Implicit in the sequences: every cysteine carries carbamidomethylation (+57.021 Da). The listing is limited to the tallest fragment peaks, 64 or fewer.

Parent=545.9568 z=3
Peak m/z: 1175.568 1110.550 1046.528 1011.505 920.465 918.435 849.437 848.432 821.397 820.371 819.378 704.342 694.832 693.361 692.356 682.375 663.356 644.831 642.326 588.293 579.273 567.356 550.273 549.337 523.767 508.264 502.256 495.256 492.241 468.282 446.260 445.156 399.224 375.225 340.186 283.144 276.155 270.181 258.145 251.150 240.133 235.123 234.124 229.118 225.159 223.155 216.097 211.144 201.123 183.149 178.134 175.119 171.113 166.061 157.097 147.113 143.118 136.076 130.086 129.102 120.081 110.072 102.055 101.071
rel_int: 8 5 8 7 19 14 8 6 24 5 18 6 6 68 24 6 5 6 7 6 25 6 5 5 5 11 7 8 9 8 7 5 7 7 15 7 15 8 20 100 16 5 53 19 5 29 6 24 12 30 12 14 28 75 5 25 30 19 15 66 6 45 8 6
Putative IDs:
  IHPLEKVDEEAVEK 99%
Error: -1.8 ppm | Intensity explained: 48% | Backbone bonds with an ion: 12 of 13 | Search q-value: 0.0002 | Protein: Tyrosine-protein kinase BAZ1B (Baz1b, Q9Z277) | Protein positions: 137-150 | Taxon: Mus musculus
Fragment matches: 102.055: Imm-E, 110.072: Imm-H, 129.102: y1-H2O, 130.086: y1-NH3, 147.113: y1, 223.155: a2, 251.150: b2, 258.145: y2-H2O, 276.155: y2, 340.186: internal-PLE, 375.225: y3, 445.156: internal-DEEA, 446.260: y4, 468.282: internal-PLEK, 508.264: y13^3+, 523.767: y9^2+, 588.293: y10^2+, 644.831: y11^2+, 682.375: internal-PLEKVD, 693.361: y12^2+, 704.342: y6, 819.378: y7, 918.435: y8, 1046.528: y9, 1175.568: y10

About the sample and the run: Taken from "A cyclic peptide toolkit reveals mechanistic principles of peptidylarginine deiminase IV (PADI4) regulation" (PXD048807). Species: Mus musculus. Recorded for this sample: strain: E14 mouse embryonic stem cells; material: cell lysate; genotype: stable expression of human PADI4; extract: cyclic peptide pull-down. The proteins had been digested by trypsin. Tandem mass spectra were obtained on Q Exactive by means of HCD fragmentation.